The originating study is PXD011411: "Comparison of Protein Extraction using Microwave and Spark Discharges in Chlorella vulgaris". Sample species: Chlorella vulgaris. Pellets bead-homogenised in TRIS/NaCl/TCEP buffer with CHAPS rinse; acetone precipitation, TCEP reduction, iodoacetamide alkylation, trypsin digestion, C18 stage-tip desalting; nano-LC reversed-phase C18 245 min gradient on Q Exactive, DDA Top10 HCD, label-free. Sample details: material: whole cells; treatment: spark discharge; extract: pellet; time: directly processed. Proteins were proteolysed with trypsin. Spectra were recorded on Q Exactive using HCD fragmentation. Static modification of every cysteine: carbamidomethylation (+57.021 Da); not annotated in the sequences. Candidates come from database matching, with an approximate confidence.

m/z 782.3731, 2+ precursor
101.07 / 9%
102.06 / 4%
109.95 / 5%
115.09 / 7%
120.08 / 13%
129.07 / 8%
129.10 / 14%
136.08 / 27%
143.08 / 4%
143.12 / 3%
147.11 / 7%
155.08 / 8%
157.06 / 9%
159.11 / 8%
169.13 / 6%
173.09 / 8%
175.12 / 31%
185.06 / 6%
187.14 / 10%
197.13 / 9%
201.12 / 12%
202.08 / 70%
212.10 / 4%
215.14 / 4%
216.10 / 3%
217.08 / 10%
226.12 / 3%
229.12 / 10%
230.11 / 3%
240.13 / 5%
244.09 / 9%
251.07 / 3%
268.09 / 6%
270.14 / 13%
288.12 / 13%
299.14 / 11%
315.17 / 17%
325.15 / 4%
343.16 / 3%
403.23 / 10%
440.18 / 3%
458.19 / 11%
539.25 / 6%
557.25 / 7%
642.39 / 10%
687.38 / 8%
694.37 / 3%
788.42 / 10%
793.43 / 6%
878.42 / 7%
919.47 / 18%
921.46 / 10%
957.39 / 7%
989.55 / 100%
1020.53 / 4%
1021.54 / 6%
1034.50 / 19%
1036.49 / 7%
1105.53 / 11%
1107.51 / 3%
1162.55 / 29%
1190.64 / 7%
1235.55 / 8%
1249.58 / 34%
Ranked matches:
1. SNLSGADMTNAVIDR (99%)
Bond coverage: 10 of 14
From protein: Thylakoid lumenal 17.4 kDa protein, chloroplastic (D9Q98_006787, A0A9D4TIZ2)
Residues: 146-160
Precursor neutral mass: 1562.732 Da
Stretches of unproven order: S1-N2, N10-V12, I13-D14
Annotation: 175.12 y_1 | 185.06 b_2-NH3 | 202.08 b_2 | 216.10 int SGA | 244.09 int GAD | 315.17 b_3 | 403.23 y_3 | 687.38 y_6 | 788.42 y_7 | 919.47 y_8 | 1034.50 y_9 | 1105.53 y_10 | 1162.55 y_11 | 1249.58 y_12